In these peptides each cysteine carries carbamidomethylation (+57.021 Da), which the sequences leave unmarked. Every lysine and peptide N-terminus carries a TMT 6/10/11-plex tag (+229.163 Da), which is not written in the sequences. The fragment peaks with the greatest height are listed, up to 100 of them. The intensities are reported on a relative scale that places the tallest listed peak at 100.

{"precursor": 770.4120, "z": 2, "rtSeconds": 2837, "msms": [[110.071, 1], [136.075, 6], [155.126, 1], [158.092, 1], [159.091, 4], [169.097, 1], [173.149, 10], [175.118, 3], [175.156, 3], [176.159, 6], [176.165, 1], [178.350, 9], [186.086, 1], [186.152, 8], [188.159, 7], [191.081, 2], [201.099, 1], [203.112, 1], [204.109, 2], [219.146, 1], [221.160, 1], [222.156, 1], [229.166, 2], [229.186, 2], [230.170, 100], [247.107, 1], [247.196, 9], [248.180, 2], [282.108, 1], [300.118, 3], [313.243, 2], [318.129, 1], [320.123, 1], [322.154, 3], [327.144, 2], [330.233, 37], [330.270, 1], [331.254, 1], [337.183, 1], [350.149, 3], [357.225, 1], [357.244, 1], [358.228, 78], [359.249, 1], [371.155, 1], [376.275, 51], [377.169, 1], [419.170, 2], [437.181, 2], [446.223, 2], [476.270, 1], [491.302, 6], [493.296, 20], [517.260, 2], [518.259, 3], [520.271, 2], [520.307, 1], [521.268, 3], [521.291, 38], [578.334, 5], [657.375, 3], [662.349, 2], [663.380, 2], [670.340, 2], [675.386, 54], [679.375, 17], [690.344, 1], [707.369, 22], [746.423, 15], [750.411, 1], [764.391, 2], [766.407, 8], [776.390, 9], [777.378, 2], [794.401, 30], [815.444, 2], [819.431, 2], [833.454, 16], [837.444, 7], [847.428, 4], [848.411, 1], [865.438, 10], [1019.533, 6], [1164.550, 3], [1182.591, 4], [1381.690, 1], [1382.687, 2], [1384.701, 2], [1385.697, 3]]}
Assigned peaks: 230.170 [intact tag]; 358.228 [b1]; 675.386 [y4]; 376.275 [y1]; 521.291 [b2]; 330.233 [a1]; 794.401 [b4]; 707.369 [b3]; 493.296 [a2]; 679.375 [a3]; 833.454 [y6]; 746.423 [y5]; 865.438 [b5]; 776.390 [b4-H2O]; 766.407 [a4]; 837.444 [a5]; 491.302 [y2]; 136.075 [Y immonium]; 1019.533 [y7]; 578.334 [y3]; 847.428 [b5-H2O]; 1182.591 [y8]; 159.091 [W immonium]; 350.149 [int(YW)]; 322.154 [int(YW-CO)]; 1164.550 [b8]; 300.118 [int(PSD)]; 657.375 [y4-H2O]; 777.378 [b4-NH3]; 419.170 [int(YWS-H2O)]; 437.181 [int(YWS)]; 815.444 [y6-H2O]; 282.108 [int(PSD-H2O)]; 359.249 [y1-NH3]; 169.097 [int(AP)]; 690.344 [b3-NH3]; 848.411 [b5-NH3]; 371.155 [int(APSD)]
Proposed peptide: QYWSAPSDK
Probability correct: 99%
Mass error: -2.6 ppm
Explained intensity: 82%
Cleavages seen: 8 of 8
Termini: one end was not made by the enzyme

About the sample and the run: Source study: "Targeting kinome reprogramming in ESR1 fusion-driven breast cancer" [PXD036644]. Species listed for the study: Homo sapiens and Mus musculus. The sample: material: patient-derived xenograft tumor; clinical group: ER-positive breast cancer; fraction: 05. The protease used was trypsin. MS2 spectra: HCD, acquired on LTQ Orbitrap.